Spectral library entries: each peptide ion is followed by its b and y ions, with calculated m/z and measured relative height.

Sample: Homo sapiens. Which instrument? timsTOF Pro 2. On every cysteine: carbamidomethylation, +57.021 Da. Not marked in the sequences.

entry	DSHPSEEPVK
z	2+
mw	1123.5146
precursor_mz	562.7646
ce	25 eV
#mass	RA	Ion
343.234	1.000	y3
601.319	0.529	y5
653.253	0.884	b6
688.351	0.291	y6
782.295	0.635	b7
785.404	0.571	y7
978.416	0.418	b9

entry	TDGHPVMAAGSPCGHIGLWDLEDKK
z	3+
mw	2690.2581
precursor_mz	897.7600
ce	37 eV
#mass	RA	Ion
411.162	1.000	b4
738.311	0.605	b15^2
747.388	0.612	y6
794.853	0.912	b16^2
906.441	0.877	y16^2
937.420	0.265	b10
1141.059	0.633	y21^2
1209.036	0.483	b23^2

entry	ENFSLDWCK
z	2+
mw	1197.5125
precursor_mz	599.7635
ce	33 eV
#mass	RA	Ion
244.093	0.631	b2
307.143	0.487	y2
493.223	0.842	y3
591.277	0.355	b5
608.250	1.000	y4
721.334	0.842	y5
808.366	0.390	y6
955.434	0.307	y7

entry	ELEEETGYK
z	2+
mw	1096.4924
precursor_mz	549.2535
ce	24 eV
#mass	RA	Ion
243.134	0.278	b2
310.176	0.227	y2
367.198	0.623	y3
372.177	0.418	b3
468.245	0.409	y4
501.219	0.345	b4
597.288	1.000	y5
726.330	0.655	y6
855.373	0.834	y7
968.457	0.310	y8

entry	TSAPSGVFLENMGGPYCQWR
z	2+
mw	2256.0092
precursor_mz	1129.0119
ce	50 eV
#mass	RA	Ion
489.257	0.461	y3
649.287	0.714	y4
747.367	0.802	b8
860.451	0.989	b9
909.404	0.890	y6
966.425	0.615	y7
1023.447	1.000	y8
1268.530	0.824	y10

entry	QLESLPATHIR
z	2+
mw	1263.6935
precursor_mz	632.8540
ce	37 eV
#mass	RA	Ion
242.150	0.206	b2
371.193	0.265	b3
425.262	0.408	y3
458.225	0.323	b4
526.310	0.349	y4
597.347	0.283	y5
694.399	1.000	y6
807.484	0.577	y7
894.516	0.217	y8
1023.558	0.474	y9
1136.642	0.169	y10

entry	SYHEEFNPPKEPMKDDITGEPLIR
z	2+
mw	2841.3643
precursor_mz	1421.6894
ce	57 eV
#mass	RA	Ion
646.247	0.517	b5
793.315	0.472	b6
907.358	0.648	b7
1013.563	1.000	y9
1484.778	0.374	y13

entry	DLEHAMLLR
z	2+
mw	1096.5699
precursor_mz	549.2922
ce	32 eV
#mass	RA	Ion
401.287	0.662	y3
495.220	0.502	b4
532.328	0.267	y4
566.257	0.487	b5
603.365	0.656	y5
740.424	1.000	y6
810.381	0.738	b7
869.466	0.451	y7
982.550	0.246	y8

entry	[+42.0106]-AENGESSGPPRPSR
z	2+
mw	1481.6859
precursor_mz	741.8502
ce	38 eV
#mass	RA	Ion
359.204	0.886	y3
414.162	1.000	b4
612.358	0.416	y5
630.237	0.711	b6
709.410	0.946	y6
853.464	0.731	y8
940.496	0.517	y9
1126.560	0.638	y11

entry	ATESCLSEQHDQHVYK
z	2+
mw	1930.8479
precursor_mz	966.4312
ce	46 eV
#mass	RA	Ion
409.245	1.000	y3
674.362	0.500	y5
749.313	0.447	b7
789.389	0.500	y6
926.448	0.428	y7
1006.415	0.434	b9
1543.696	0.066	y12

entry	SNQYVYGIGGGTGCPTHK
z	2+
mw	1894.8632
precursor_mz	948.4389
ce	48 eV
#mass	RA	Ion
482.272	0.734	y4
493.204	0.832	b4
699.324	0.581	y6
755.336	0.252	b6
914.415	0.734	y9
971.436	0.524	y10
1141.542	1.000	y12
1304.605	0.259	y13
1414.606	0.881	b14

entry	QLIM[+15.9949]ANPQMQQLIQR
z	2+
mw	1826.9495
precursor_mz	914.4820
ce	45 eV
#mass	RA	Ion
242.150	0.552	b2
416.262	0.911	y3
502.269	0.903	b4
529.346	0.761	y4
573.307	0.448	b5
657.404	0.440	y5
687.349	1.000	b6
785.463	0.724	y6
912.461	0.918	b8
916.503	0.418	y7
1043.501	0.761	b9
1044.562	0.216	y8
1141.615	0.485	y9
1255.658	0.269	y10
1326.695	0.754	y11

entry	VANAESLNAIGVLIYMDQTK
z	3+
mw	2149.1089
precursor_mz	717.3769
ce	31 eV
#mass	RA	Ion
285.156	0.290	b3
376.219	0.212	y3
393.179	0.360	y6^2
449.721	0.379	y7^2
485.235	0.261	b5
491.246	0.556	y4
506.263	0.141	y8^2
555.797	0.305	y9^2
572.267	0.209	b6
584.308	0.405	y10^2
622.286	0.441	y5
640.850	0.454	y11^2
676.368	0.055	y12^2
685.352	0.206	b7
785.350	1.000	y6
799.394	0.496	b8
870.432	0.279	b9
897.969	0.447	y16^2
898.434	0.742	y7
983.516	0.428	b10
1011.518	0.337	y8
1040.537	0.319	b11
1110.586	0.285	y9
1139.605	0.363	b12
1167.608	0.146	y10
1252.690	0.452	b13
1280.692	0.303	y11
1351.729	0.224	y12

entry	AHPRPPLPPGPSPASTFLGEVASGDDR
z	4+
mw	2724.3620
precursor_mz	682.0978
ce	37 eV
#mass	RA	Ion
209.103	0.668	b2
290.146	0.582	y2
385.227	0.297	b7^2
462.194	0.750	y4
549.226	0.587	y5
602.833	0.651	b12^2
620.263	1.000	y6
686.878	0.552	b14^2
719.332	0.610	y7
730.394	0.616	b15^2
769.447	0.709	b7
780.918	0.866	b16^2
854.452	0.791	b17^2
905.396	0.587	y9
1004.026	0.668	b20^2
1018.480	0.256	y10
1020.574	0.483	b10
1165.548	0.052	y11